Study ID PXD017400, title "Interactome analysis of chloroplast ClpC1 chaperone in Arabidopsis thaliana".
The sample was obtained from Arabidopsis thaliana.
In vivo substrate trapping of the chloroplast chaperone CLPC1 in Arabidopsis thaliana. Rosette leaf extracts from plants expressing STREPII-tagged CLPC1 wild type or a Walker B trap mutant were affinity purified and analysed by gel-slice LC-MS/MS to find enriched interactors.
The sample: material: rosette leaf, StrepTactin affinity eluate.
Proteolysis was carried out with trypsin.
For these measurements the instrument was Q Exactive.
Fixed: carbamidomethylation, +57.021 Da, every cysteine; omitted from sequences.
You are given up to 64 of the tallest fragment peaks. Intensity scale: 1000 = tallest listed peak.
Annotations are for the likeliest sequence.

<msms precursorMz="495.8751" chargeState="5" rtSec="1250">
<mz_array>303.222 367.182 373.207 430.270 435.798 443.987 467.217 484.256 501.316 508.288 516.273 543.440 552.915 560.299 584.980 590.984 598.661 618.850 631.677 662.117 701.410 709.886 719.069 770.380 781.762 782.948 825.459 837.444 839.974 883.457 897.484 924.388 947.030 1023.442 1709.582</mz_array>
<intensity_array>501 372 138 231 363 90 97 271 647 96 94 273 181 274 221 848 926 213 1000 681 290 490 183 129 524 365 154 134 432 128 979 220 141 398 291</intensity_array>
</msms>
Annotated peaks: y(4) at 430.27 | y(5) at 501.32 | y(8)^2 at 435.80 | y(12)^2 at 701.41 | y(13)^2 at 782.95 | y(14)^2 at 839.97 | y(15)^2 at 897.48 | y(15)^3 at 598.66 | y(16)^2 at 947.03 | y(16)^3 at 631.68 | b(5) at 484.26 | b(5)-NH3 at 467.22
Peptide call: AVANQVVDNYYRPDLKKAALAR - 0.90
PTMs: none | Molecular formula: C110H179N33O32 | Calculated mass: 2474.3394 Da | Intensity explained: 46% | Backbone bonds with an ion: 9 of 21 | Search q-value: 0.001 | Source protein: Large ribosomal subunit protein eL28z (RPL28A, O82204) | Residues: 100-121 | Organism: Arabidopsis thaliana | Precursor neutral mass: 2474.339 Da | Stretches of unproven order: A1-Q5, Y11-D14, L15-K17, A19-R22